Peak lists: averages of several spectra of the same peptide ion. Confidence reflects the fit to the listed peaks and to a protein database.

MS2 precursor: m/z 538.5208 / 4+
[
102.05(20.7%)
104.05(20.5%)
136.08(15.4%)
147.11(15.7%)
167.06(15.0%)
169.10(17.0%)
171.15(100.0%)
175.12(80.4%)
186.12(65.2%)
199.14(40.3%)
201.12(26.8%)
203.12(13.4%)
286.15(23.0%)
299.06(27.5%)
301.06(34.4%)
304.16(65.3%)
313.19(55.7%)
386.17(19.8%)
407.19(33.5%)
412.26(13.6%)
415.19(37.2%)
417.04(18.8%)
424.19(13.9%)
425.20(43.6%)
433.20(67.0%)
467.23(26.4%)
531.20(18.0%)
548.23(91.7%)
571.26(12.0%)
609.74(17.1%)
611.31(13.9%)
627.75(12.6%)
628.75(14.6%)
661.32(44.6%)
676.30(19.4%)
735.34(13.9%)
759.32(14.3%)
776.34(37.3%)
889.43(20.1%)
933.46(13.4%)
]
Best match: VVNVGDVVEVMVLDIDEER and a sodium ion in place of a proton (+21.982 Da), position not fixed by the fragments - 99%
Protein match: Small ribosomal subunit protein bS1 (rpsA, P0AG67)
Residues: 321-339
Species: Escherichia coli
Identified fragments:
175.12	y_1
304.16	y_2
433.20	y_3
548.23	y_4
661.32	y_5
776.34	y_6
889.43	y_7
199.14	b_2
313.19	b_3
412.26	b_4
933.46	b_9
286.15	y_2-H2O
415.19	y_3-H2O
531.20	y_4-NH3
759.32	y_6-NH3
171.15	a_2
386.17	internal-NVGD
102.05	imm(E)
104.05	imm(M)

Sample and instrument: The sample was obtained from Escherichia coli. Acquired with HCD fragmentation.